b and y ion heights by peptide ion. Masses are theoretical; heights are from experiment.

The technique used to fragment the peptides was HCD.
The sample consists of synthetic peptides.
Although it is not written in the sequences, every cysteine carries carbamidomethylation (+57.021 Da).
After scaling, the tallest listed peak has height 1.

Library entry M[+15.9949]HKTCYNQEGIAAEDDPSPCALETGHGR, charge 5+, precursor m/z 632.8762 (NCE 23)
[175.1190,0.03] y1, [232.1404,0.02] y2, [264.1379,0.02] y5(2+), [285.1016,0.02] b2, [328.6592,0.01] y6(2+),
[366.5101,0.12] y10(3+), [369.1993,0.02] y3, [403.4990,0.02] b9(3+), [422.5061,0.04] b10(3+), [426.2208,0.03] y4,
[427.8717,0.43] y12(3+), [460.2008,0.03] b11(3+), [466.2140,0.07] y13(3+), [476.1942,0.01] b7(2+), [483.8798,0.09] b12(3+),
[500.7351,0.03] y9(2+), [507.5589,0.04] b13(3+), [527.2685,0.07] y5, [540.2235,0.06] b8(2+), [547.5705,0.02] y15(3+),
[549.2615,0.71] y10(2+), [571.2495,0.07] y16(3+), [592.7775,0.14] y11(2+), [604.7448,0.07] b9(2+), [641.3038,1.00] y12(2+),
[656.3110,0.08] y6, [659.6086,0.02] b17(3+), [689.7975,0.46] b11(2+), [698.8173,0.16] y13(2+), [725.3161,0.49] b12(2+),
[756.3308,0.28] y14(2+), [760.8347,0.28] b13(2+), [769.3951,0.04] y7, [820.8521,0.15] y15(2+), [825.3560,0.09] b14(2+),
[840.4323,0.03] y8, [856.3707,0.11] y16(2+), [882.8694,0.06] b15(2+), [891.8892,0.04] y17(2+), [931.3914,0.03] b25(3+),
[940.3829,0.15] b16(2+), [1097.5156,0.04] y10

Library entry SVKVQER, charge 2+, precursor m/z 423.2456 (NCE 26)
[175.1190,0.09] y1, [187.1077,0.17] b2, [304.1616,0.04] y2, [315.2027,0.05] b3, [330.1954,1.00] y5(2+),
[379.7296,0.12] y6(2+), [432.2201,0.31] y3, [531.2885,0.76] y4, [659.3835,0.95] y5

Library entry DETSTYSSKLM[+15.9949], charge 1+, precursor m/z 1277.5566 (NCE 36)
[166.0532,0.16] y1, [245.0768,0.49] b2, [279.1373,0.52] y2, [346.1245,0.79] b3, [407.2323,1.00] y3,
[433.1565,0.17] b4, [494.2643,0.91] y4, [534.2042,0.19] b5, [581.2963,0.90] y5, [697.2675,0.24] b6,
[744.3597,0.32] y6, [784.2996,0.21] b7, [845.4073,0.14] y7, [871.3316,0.09] b8, [932.4393,0.08] y8,
[999.4266,0.12] b9, [1033.4871,0.09] y9, [1112.5106,0.82] b10, [1162.5297,0.08] y10

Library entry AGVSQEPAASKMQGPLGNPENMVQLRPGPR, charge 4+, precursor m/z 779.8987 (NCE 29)
[129.0659,0.01] b2, [175.1190,0.01] y1, [228.1343,0.07] b3, [315.1663,0.07] b4, [426.2459,0.02] y4,
[443.2249,0.03] b5, [465.2505,0.02] y12(3+), [572.2675,0.11] b6, [584.3244,0.04] y10(2+), [592.3176,0.02] y16(3+),
[611.3247,0.01] y17(3+), [643.3139,0.01] b13(2+), [697.3721,0.15] y12(2+), [740.3894,0.04] y20(3+), [754.3936,0.04] y13(2+),
[769.4001,0.05] y21(3+), [782.9043,0.13] y14(2+), [793.0791,0.07] y22(3+), [816.7581,0.04] y23(3+), [839.4463,0.02] y15(2+),
[849.1091,1.00] y24(3+), [887.9727,0.19] y16(2+), [892.1232,0.17] y25(3+), [898.4265,0.01] b10, [916.4834,0.34] y17(2+),
[930.1338,0.04] b27(3+), [934.8094,0.04] y26(3+), [963.8201,0.17] y27(3+), [980.5127,0.17] y18(2+), [981.4919,0.09] b29(3+),
[1046.0330,0.23] y19(2+), [1110.0804,0.04] y20(2+), [1153.5964,0.05] y21(2+), [1189.1150,0.03] y22(2+), [1224.6335,0.01] y23(2+),
[1273.1599,0.05] y24(2+)

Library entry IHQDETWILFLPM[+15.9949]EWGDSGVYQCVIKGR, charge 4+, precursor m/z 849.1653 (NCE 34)
[175.1190,0.40] y1, [232.1404,0.60] y2, [251.1503,0.41] b2, [360.2354,0.57] y3, [379.2088,0.19] b3,
[455.7063,0.15] b7(2+), [473.3195,0.43] y4, [494.2358,0.11] b4, [512.2484,0.24] b8(2+), [568.7904,0.05] b9(2+),
[572.3879,0.23] y5, [623.2784,0.14] b5, [633.8348,0.08] y11(2+), [666.6451,0.06] y17(3+), [691.3483,0.10] y12(2+),
[719.8590,0.10] y13(2+), [724.3260,0.41] b6, [732.4185,0.42] y6, [812.8987,0.08] y14(2+), [860.4771,0.30] y7,
[877.4200,0.07] y15(2+), [910.4053,0.88] b7, [967.4752,0.24] y24(3+), [999.4641,0.17] y17(2+), [1023.4894,1.00] b8,
[1136.5735,0.31] b9, [1179.6302,0.17] y10, [1266.6624,0.34] y11, [1283.6418,0.09] b10, [1381.6892,0.08] y12,
[1438.7107,0.30] y13, [1624.7900,0.11] y14

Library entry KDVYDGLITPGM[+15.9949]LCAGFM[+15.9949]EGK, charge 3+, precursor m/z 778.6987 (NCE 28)
[147.1128,0.03] y1, [204.1343,0.08] y2, [244.1292,0.02] b2, [333.1768,0.05] y3, [343.1976,0.04] b3,
[378.1733,0.01] y7(2+), [452.7424,0.01] b8(2+), [458.1886,0.05] y8(2+), [480.2122,0.06] y4, [503.2662,0.14] b9(2+),
[506.2609,0.03] b4, [514.7306,0.03] y9(2+), [580.3033,0.02] b11(2+), [588.2483,0.03] y10(2+), [616.7590,0.01] y11(2+),
[621.2878,0.07] b5, [627.2807,0.04] y5, [653.8210,0.03] b12(2+), [665.2855,1.00] y12(2+), [678.3093,0.05] b6,
[684.3021,0.27] y6, [710.3630,0.01] b13(2+), [715.8093,0.22] y13(2+), [755.3392,0.25] y7, [791.3934,0.30] b7,
[904.4775,0.33] b8, [915.3699,0.28] y8, [1005.5251,0.45] b9, [1028.4540,0.15] y9, [1159.5994,0.04] b11,
[1175.4894,0.02] y10, [1232.5109,0.05] y11, [1306.6348,0.05] b12, [1329.5636,0.14] y12, [1419.7189,0.02] b13,
[1430.6113,0.02] y13

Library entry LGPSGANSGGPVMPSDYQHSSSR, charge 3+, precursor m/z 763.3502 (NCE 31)
[171.1128,0.05] b2, [175.1190,0.05] y1, [268.1656,0.03] b3, [287.1406,0.03] y5(2+), [349.1830,0.05] y3,
[351.1699,0.03] y6(2+), [432.7016,0.06] y7(2+), [436.2150,0.14] y4, [483.2562,0.05] b6, [490.2150,0.04] y8(2+),
[533.7311,0.05] y9(2+), [573.2739,0.21] y5, [582.2574,0.53] y10(2+), [597.2991,0.04] b7, [647.7776,0.16] y11(2+),
[701.3325,0.15] y6, [741.3526,0.04] b9, [745.8383,0.07] y13(2+), [774.3490,0.06] y14(2+), [798.3741,0.12] b10,
[802.8597,0.04] y15(2+), [846.3757,0.05] y16(2+), [864.3959,0.19] y7, [903.3972,0.05] y17(2+), [926.9178,0.02] b19(2+),
[967.4265,0.05] y19(2+), [979.4228,0.07] y8, [994.4952,0.12] b12, [1010.9425,0.04] y20(2+), [1059.4689,0.03] y21(2+),
[1066.4548,0.14] y9, [1125.5358,0.04] b13, [1163.5076,1.00] y10, [1294.5481,0.15] y11, [1393.6165,0.03] y12

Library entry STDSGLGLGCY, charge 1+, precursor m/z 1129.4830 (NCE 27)
[304.1139,0.09] b3, [342.1118,0.60] y2, [391.1460,0.07] b4, [399.1333,0.55] y3, [448.1674,0.24] b5,
[512.2173,0.26] y4, [561.2515,0.34] b6, [569.2388,1.00] y5, [618.2729,0.72] b7, [682.3229,0.46] y6,
[731.3570,0.70] b8, [739.3444,0.29] y7, [788.3785,0.23] b9, [826.3763,0.18] y8, [941.4033,0.04] y9,
[948.4091,0.20] b10

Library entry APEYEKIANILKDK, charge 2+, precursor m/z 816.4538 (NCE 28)
[147.1128,0.13] y1, [169.0972,0.22] b2, [262.1397,0.51] y2, [298.1397,0.35] b3, [390.2347,0.44] y3,
[461.2031,0.14] b4, [503.3188,0.25] y4, [508.7560,0.03] b9(2+), [521.8346,0.04] y9(2+), [565.2980,0.07] b10(2+),
[586.3559,0.03] y10(2+), [590.2457,0.32] b5, [616.4028,0.06] y5, [621.8401,0.03] b11(2+), [667.8876,0.39] y11(2+),
[685.8876,0.07] b12(2+), [718.3406,0.22] b6, [730.4457,0.19] y6, [732.4089,0.27] y12(2+), [743.4010,0.68] b13(2+),
[780.9352,1.00] y13(2+), [801.4828,0.46] y7, [831.4247,0.28] b7, [902.4618,0.13] b8, [914.5670,0.40] y8,
[1016.5048,0.09] b9, [1042.6619,0.38] y9, [1129.5887,0.25] b10, [1171.7045,0.23] y10, [1242.6729,0.27] b11,
[1334.7678,0.22] y11, [1370.7678,0.10] b12, [1463.8104,0.15] y12, [1485.7948,0.03] b13

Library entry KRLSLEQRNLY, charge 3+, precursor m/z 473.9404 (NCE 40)
[182.0812,0.38] y1, [199.6473,0.01] b3(2+), [243.1634,0.03] b4(2+), [285.2033,0.08] b2, [295.1652,0.03] y2,
[299.7054,0.03] b5(2+), [364.2267,0.03] b6(2+), [398.2874,0.03] b3, [428.2560,0.02] b7(2+), [485.3195,0.14] b4,
[506.3065,0.33] b8(2+), [563.3280,1.00] b9(2+), [565.3093,0.12] y4, [598.4035,0.08] b5, [619.8701,0.04] b10(2+),
[646.3595,0.03] y10(2+), [693.3679,0.26] y5, [727.4461,0.14] b6, [822.4105,0.14] y6, [855.5047,0.04] b7,
[935.4945,0.01] y7, [1125.6487,0.01] b9

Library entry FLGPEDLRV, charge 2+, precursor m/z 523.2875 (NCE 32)
[118.0863,0.01] y1, [261.1598,0.13] b2, [274.1874,0.02] y2, [318.1812,0.03] b3, [364.7005,0.22] y6(2+),
[387.2714,0.21] y3, [393.2112,0.09] y7(2+), [449.7533,0.02] y8(2+), [502.2984,0.08] y4, [631.3409,0.10] y5,
[728.3937,0.15] y6, [785.4152,1.00] y7, [898.4993,0.07] y8

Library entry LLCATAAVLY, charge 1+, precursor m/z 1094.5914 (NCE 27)
[227.1754,0.04] b2, [295.1652,0.04] y2, [387.2061,0.20] b3, [458.2432,0.15] b4, [559.2908,0.15] b5,
[630.3279,0.41] b6, [701.3651,1.00] b7, [800.4335,0.86] b8, [913.5176,0.17] b9

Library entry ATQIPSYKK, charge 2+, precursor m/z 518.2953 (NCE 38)
[147.1128,0.07] y1, [173.0921,0.10] b2, [275.2078,0.17] y2, [301.1506,0.13] b3, [311.6816,0.06] y5(2+),
[368.2236,0.01] y6(2+), [414.2347,0.02] b4, [438.2711,0.11] y3, [482.7767,0.01] y8(2+), [525.3031,0.11] y4,
[622.3559,1.00] y5, [735.4399,0.20] y6, [863.4985,0.05] y7, [964.5462,0.01] y8